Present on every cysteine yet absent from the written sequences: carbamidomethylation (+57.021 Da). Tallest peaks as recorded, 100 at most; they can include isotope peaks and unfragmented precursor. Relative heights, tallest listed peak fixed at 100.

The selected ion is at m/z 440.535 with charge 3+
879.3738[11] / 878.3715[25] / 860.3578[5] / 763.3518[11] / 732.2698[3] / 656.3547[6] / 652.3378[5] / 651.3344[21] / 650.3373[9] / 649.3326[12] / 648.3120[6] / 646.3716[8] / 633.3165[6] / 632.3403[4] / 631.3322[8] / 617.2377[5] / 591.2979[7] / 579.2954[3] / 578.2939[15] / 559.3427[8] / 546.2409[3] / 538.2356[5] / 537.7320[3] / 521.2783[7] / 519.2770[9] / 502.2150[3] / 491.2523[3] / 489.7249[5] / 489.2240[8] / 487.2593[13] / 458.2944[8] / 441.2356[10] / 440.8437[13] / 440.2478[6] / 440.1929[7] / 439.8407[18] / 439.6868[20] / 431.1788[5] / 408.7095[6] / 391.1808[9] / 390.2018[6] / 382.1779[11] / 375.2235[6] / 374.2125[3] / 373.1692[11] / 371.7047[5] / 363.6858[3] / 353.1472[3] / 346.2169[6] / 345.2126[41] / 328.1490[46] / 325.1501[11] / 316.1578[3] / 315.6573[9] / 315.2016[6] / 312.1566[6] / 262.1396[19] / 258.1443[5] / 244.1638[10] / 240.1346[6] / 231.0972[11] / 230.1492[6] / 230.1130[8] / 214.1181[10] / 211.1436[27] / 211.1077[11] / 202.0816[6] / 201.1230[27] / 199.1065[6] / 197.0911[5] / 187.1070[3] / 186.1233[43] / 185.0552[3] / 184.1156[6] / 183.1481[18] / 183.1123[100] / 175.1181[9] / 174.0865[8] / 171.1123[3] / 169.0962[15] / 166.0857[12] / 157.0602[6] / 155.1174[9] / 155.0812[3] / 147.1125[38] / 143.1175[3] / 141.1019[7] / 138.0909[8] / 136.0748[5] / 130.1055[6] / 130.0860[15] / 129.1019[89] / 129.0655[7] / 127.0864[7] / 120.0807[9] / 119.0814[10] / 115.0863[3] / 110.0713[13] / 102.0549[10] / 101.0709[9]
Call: EVNVDDEKEDK
How sure: 99%
Modified residues: none; Theoretical neutral mass: 1318.5889 Da; Intensity explained: 31%; Species: Saccharomyces cerevisiae; Observed mass: 1318.583 Da; Order taken from the database: E1-V2
Annotated peaks: y1 +K (147.11); y2 +D (262.14); y3 +E (391.18); y4 +K (519.28); y5 +E (648.31); y6 +D (763.35); y6^2 (382.18); y7 +D (878.37); y8^2 +V (489.22); y9^2 +N (546.24); y1-H2O (129.10); y1-NH3 (130.09); y3-H2O (373.17); y5-H2O^2 (315.66); y7-H2O (860.36); y7-NH3^2 (431.18); y9-NH3^2 (537.73); b2-H2O (211.11); b3-H2O (325.15); a1 (102.05); a2 (201.12); int(DEKE) (502.22); y1-H2O M+1 (130.11); y5-H2O^2 M+1 (316.16); y8^2 M+1 (489.72); y7 M+1 (879.37)

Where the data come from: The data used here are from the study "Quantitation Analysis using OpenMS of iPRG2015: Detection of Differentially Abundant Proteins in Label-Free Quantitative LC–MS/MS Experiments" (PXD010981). The sample was sourced from Saccharomyces cerevisiae. Benchmark study testing how statistical analysis affects the detection of differentially abundant proteins in label-free LC-MS/MS. Four samples with a constant yeast tryptic digest background were spiked with six proteins at different known amounts, and each sample was analysed in three acquisitions. This project holds the OpenMS analysis exported to mzTab. Cleavage enzyme: trypsin. Mass spectrometer: Q Exactive. Fragmentation method: HCD.